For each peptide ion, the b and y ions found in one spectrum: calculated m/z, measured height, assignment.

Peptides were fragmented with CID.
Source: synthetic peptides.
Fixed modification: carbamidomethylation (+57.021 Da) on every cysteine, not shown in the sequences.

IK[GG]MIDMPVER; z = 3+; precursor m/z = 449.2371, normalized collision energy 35
(846.421,25) b6
(746.350,1) y6
(715.381,24) b5
(631.323,4) y5
(616.810,2) y9(2+)
(600.354,4) b4
(521.775,3) b8(2+)
(500.283,100) y4
(495.741,2) y8(2+)
(487.270,2) b3
(472.241,6) b7(2+)
(430.221,5) y7(2+)
(423.714,39) b6(2+)
(403.230,17) y3
(373.679,3) y6(2+)
(358.194,6) b5(2+)
(356.229,1) b2
(316.165,13) y5(2+)
(304.162,7) y2
(250.645,84) y4(2+)
(175.119,2) y1

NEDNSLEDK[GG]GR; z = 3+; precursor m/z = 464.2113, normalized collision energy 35
(718.348,11) y5
(673.279,2) b6
(638.792,13) y10(2+)
(589.305,10) y4
(574.271,100) y9(2+)
(560.195,6) b5
(516.757,7) y8(2+)
(474.278,4) y3
(416.220,4) y6(2+)
(359.120,9) b3
(295.156,10) y4(2+)
(244.093,10) b2
(237.643,4) y3(2+)
(232.140,9) y2

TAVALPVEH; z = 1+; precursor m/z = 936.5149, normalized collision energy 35
(835.467,1) y8
(781.445,22) b8
(764.430,8) y7
(665.362,18) y6
(652.403,6) b7
(594.325,16) y5
(553.334,3) b6
(481.241,100) y4
(456.282,8) b5
(384.188,1) y3
(343.198,3) b4
(285.119,4) y2

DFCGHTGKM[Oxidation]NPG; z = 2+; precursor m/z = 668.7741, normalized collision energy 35
(1164.456,66) b10
(1074.446,5) y10
(1050.413,10) b9
(914.415,31) y9
(903.378,24) b8
(857.393,16) y8
(775.283,11) b7
(720.334,50) y7
(718.261,42) b6
(631.258,45) b11(2+)
(619.287,56) y6
(617.214,47) b5
(611.261,100) y11(2+)
(582.732,76) b10(2+)
(562.265,10) y5
(537.726,35) y10(2+)
(525.710,10) b9(2+)
(480.155,3) b4
(457.711,3) y9(2+)
(452.193,5) b8(2+)
(434.170,8) y4
(429.200,8) y8(2+)
(423.133,15) b3
(287.135,8) y3
(263.103,6) b2

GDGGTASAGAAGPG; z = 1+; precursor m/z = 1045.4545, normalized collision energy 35
(988.433,6) y13
(873.406,100) y12
(816.348,25) b11
(759.363,11) y10
(745.311,89) b10
(674.274,31) b9
(658.315,33) y9
(617.253,28) b8
(587.278,75) y8
(546.215,8) b7
(500.246,56) y7
(459.183,8) b6
(429.209,42) y6
(372.188,6) y5
(301.151,6) y4

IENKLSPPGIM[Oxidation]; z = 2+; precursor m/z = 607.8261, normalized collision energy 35
(1049.599,11) b10
(972.518,7) y9
(936.515,1) b9
(858.475,1) y8
(782.441,6) b7
(730.380,6) y7
(685.388,92) b6
(617.296,8) y6
(598.356,19) b5
(551.284,12) y10(2+)
(530.264,100) y5
(525.303,2) b10(2+)
(486.763,3) y9(2+)
(485.272,7) b4
(433.212,8) y4
(357.177,1) b3
(243.134,4) b2

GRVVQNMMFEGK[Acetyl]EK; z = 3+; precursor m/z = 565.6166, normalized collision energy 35
(1155.517,1) y9
(1063.518,2) b9
(1041.474,1) y8
(916.449,16) b8
(910.434,49) y7
(785.409,23) b7
(779.393,100) y6
(774.869,12) b13(2+)
(741.360,2) y12(2+)
(710.347,10) b12(2+)
(654.368,7) b6
(642.292,2) y10(2+)
(632.325,38) y5
(625.294,4) b11(2+)
(596.784,41) b10(2+)
(578.262,4) y9(2+)
(540.325,8) b5
(532.262,46) b9(2+)
(521.241,8) y8(2+)
(503.282,42) y4
(458.728,78) b8(2+)
(455.721,19) y7(2+)
(446.261,6) y3
(412.267,7) b4
(393.208,55) b7(2+)
(390.200,27) y6(2+)
(327.688,5) b6(2+)
(316.666,1) y5(2+)
(276.155,3) y2
(270.666,1) b5(2+)

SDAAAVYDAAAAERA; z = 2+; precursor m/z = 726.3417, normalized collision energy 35
(1206.527,16) b13
(1178.580,3) y12
(1107.543,16) y11
(1077.485,13) b12
(1036.506,36) y10
(1006.448,30) b11
(937.437,100) y9
(935.411,31) b10
(864.373,14) b9
(793.336,7) b8
(774.374,29) y8
(682.826,57) y14(2+)
(681.818,87) b14(2+)
(678.309,17) b7
(659.347,14) y7
(625.312,4) y13(2+)
(589.794,1) y12(2+)
(588.310,20) y6
(518.757,8) y10(2+)
(517.273,41) y5
(515.246,31) b6
(469.222,2) y9(2+)
(446.236,33) y4
(416.178,15) b5
(375.199,15) y3
(345.140,5) b4
(274.103,4) b3
(246.156,7) y2

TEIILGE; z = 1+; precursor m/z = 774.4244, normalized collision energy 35
(673.377,1) y6
(627.371,44) b6
(570.350,100) b5
(544.334,11) y5
(457.266,73) b4
(431.250,15) y4
(344.182,35) b3
(318.166,3) y3
(231.098,7) b2

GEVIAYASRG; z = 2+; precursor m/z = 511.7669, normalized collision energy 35
(836.462,2) y8
(791.393,6) b8
(737.394,11) y7
(704.361,8) b7
(633.324,10) b6
(624.310,18) y6
(553.273,19) y5
(483.256,1) y9(2+)
(474.251,100) b9(2+)
(470.261,14) b5
(418.735,2) y8(2+)
(399.224,8) b4
(390.210,10) y4
(319.172,8) y3
(286.140,6) b3
(232.140,4) y2
(187.071,1) b2

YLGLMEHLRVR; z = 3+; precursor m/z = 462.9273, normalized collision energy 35
(612.356,5) y10(2+)
(557.297,11) b9(2+)
(555.814,100) y9(2+)
(527.303,2) y8(2+)
(470.761,5) y7(2+)
(405.241,2) y6(2+)
(277.155,7) b2